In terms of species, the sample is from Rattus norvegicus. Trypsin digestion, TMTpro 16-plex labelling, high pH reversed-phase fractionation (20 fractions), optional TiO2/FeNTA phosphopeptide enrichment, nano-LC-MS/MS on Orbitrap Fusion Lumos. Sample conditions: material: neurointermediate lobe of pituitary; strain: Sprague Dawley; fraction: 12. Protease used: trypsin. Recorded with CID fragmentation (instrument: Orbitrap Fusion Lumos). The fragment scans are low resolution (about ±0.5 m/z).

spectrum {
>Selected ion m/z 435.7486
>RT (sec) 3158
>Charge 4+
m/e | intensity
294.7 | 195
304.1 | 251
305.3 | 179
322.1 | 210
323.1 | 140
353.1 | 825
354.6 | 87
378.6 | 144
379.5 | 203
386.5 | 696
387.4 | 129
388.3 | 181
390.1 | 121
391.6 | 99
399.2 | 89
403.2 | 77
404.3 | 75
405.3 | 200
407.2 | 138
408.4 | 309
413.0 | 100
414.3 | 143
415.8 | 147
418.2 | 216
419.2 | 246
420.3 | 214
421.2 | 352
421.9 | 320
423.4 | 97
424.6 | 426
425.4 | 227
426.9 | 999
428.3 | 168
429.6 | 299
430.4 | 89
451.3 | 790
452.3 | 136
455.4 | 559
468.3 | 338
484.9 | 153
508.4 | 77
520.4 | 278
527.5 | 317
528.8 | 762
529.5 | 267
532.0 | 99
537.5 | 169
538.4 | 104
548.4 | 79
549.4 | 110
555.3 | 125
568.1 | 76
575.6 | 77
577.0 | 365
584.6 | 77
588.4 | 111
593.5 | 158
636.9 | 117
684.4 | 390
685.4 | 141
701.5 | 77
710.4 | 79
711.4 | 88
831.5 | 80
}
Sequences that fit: {"(+304.21)-YSEFHALHK(+304.21)": "firm"}
Mods: a TMTpro tag on the N-terminus and a TMTpro tag on K9; Precursor error: +0.1 ppm; Intensity explained: 39%; Bonds covered: 8 of 8; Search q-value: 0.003; Neutral mass: 1738.965 Da
Ions assigned: y6^3 at 353.1, y1 at 451.3, y1+i at 452.3, y5^2 at 455.4, b1 at 468.3, b5^2 at 484.9, b6^2 at 520.4, a2 at 527.5, y6^2 at 528.8, b2 at 555.3, b7-H2O^2 at 568.1, b7^2 at 577.0, y2 at 588.4, y7^2 at 593.5, b3 at 684.4, b3+i at 685.4, y3 at 701.5, b4 at 831.5